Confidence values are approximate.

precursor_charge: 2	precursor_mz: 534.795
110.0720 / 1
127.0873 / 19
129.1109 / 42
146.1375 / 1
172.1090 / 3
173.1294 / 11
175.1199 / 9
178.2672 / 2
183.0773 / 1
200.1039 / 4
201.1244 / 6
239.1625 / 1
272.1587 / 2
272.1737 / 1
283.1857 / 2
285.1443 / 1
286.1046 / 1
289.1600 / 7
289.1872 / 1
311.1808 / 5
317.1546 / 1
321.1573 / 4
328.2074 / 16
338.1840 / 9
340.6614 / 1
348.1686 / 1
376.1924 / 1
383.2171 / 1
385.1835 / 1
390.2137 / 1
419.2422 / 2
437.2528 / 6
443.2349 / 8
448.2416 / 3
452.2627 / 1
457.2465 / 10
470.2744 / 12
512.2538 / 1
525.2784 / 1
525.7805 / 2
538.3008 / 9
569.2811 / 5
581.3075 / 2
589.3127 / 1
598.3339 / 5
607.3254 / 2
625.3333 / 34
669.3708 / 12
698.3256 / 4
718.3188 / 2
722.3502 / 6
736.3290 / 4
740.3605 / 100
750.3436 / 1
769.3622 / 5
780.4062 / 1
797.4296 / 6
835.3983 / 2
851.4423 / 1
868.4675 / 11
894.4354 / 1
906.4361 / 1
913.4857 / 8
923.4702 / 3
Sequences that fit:
  SLAQAQPTPR | 0.99
Theoretical neutral mass: 1067.5724 Da
Explained intensity: 17%
Bonds covered: 7 of 9
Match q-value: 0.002
Taxon: Rhizobium etli
Explained peaks: 173.13 = a2 | 175.12 = y1 | 201.12 = b2 | 272.16 = b3 | 272.17 = y2 | 390.21 = y7-H2O++ | 452.26 = y4-H2O | 470.27 = y4 | 581.31 = b6-H2O | 598.33 = y5 | 669.37 = y6 | 780.41 = y7-NH3 | 851.44 = y8-NH3 | 868.47 = y8

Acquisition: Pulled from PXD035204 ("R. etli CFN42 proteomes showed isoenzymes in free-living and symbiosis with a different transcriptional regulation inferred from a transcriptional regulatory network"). Species sampled: Rhizobium etli CFN 42. Sample details: strain: CFN42; material: bacteroids from root nodules; setting: symbiosis with Phaseolus vulgaris; time: 18 days post-inoculation. Digestion was done with trypsin. Fragmentation by HCD; spectra measured on LTQ.